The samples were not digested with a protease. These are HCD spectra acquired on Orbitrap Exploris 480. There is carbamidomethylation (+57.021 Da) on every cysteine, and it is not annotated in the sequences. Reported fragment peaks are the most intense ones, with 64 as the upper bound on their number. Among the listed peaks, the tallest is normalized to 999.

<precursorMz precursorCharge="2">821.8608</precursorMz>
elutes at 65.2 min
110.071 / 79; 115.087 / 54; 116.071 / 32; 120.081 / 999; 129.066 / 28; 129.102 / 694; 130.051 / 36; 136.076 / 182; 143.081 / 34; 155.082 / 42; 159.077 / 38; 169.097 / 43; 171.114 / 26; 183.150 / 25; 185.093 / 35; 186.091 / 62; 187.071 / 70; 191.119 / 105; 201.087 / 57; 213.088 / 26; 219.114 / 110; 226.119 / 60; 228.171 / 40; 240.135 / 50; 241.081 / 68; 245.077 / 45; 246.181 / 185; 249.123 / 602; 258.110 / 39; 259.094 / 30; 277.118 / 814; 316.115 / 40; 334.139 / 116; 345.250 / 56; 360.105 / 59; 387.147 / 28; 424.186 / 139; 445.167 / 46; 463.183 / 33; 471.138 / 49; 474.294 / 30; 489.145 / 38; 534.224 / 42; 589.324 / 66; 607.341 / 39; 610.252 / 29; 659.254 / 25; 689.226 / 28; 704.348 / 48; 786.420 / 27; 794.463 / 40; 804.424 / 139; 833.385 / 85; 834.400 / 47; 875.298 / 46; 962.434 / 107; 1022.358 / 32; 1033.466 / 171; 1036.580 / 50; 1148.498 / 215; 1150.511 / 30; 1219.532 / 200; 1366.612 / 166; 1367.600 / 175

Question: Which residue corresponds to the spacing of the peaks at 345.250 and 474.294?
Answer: Gap 129.044: glutamate (E), residue mass 129.043.

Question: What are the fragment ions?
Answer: y2 (246.181), y3 (345.250), y4 (474.294), y5 (589.324), y6 (704.348), y7 (833.385), y8 (962.434), y9 (1033.466), y10 (1148.498), y11 (1219.532), y12 (1366.612), b2 (277.118), b3 (424.186), b5 (610.252), y2-H2O (228.171), a2 (249.123), int. AD-CO (159.077), int. AD (187.071), int. FA-CO (191.119), int. AE (201.087), int. FA (219.114), int. EE-H2O (241.081), int. ED (245.077), int. ADA (258.110), int. EE (259.094), int. DAE (316.115), int. FAD (334.139), int. EDD (360.105), int. EFAD (463.183), int. EEDD (489.145), F immonium (120.081)

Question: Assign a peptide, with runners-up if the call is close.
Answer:
1. FEFADAEEDDEVKV	99%

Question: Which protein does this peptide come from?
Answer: Cdc42 effector protein 1 (CDC42EP1, Q00587), residues 378 to 391.

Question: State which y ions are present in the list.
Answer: y2, y3, y4, y5, y6, y7, y8, y9, y10, y11 and y12.

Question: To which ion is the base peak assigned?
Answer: m/z 120.081 is labelled F immonium, which refers to the immonium ion of phenylalanine.